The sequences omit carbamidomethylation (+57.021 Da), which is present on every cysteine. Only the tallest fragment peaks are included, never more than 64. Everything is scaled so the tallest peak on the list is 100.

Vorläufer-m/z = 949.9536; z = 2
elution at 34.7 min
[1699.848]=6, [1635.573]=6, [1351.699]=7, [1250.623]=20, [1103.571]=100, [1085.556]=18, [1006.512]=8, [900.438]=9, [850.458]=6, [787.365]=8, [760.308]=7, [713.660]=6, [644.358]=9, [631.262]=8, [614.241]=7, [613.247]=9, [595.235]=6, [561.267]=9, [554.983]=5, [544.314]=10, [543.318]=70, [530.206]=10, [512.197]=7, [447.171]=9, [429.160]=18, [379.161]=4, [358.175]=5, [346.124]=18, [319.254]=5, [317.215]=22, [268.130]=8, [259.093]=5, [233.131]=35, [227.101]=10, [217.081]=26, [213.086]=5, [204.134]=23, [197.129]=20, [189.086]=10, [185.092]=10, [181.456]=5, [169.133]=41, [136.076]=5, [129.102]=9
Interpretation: SEETTTFPTGGFTPEIGK 99%
Formula: C84H127N19O31 | Theoretical neutral mass: 1897.8945 Da | Matched intensity: 64% | Backbone bonds with an ion: 11 of 17 | Protein's organism: Homo sapiens | Neutral mass: 1897.893 Da
Assigned peaks:
* 129.10 = y1-18
* 189.09 = a2
* 204.13 = y2
* 217.08 = b2
* 227.10 = PE internal
* 259.09 = EE internal
* 317.22 = y3
* 346.12 = b3
* 429.16 = b4-18
* 447.17 = b4
* 530.21 = b5-18
* 543.32 = y5
* 561.27 = PTGGFT internal
* 631.26 = b6-18
* 644.36 = y6
* 1006.51 = y10
* 1085.56 = y11-18
* 1103.57 = y11
* 1250.62 = y12
* 1351.70 = y13

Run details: Sampled organism(s): Homo sapiens. The sample: material: ejaculated spermatozoa. The technique used to fragment the peptides was HCD.